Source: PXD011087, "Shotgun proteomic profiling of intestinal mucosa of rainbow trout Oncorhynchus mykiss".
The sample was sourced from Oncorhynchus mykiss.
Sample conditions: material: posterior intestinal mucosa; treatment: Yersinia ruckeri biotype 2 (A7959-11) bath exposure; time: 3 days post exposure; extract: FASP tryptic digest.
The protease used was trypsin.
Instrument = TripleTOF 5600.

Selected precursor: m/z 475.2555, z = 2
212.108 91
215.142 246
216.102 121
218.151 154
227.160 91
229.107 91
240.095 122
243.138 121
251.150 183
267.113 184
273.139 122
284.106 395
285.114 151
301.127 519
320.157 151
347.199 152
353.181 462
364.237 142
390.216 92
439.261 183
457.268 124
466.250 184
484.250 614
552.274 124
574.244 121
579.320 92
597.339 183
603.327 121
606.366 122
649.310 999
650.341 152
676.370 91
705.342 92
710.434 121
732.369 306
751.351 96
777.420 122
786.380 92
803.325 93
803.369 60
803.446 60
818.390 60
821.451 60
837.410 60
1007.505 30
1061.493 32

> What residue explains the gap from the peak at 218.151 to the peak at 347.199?
The gap comes to 129.048. The residue that fits is glutamate (E), residue mass 129.043.

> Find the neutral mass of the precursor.
948.496 Da, i.e. (m/z − 1.00728) × 2.

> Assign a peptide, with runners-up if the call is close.
(pyro)-QQLIHEAK [99%]

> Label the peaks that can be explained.
218.151 = y2 | 347.199 = y3 | 484.250 = y4 | 597.339 = y5 | 240.095 = b2 | 353.181 = b3 | 603.327 = b5 | 732.369 = b6 | 579.320 = y5-H2O | 821.451 = y7-NH3 | 786.380 = b7-NH3 | 466.250 = precursor-H2O++ | 364.237 = int LIH

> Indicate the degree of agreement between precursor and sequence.
Error in ppm: -6.8 (calculated m/z 475.2587).

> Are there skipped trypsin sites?
No.

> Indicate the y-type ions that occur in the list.
y2, y3, y4 and y5.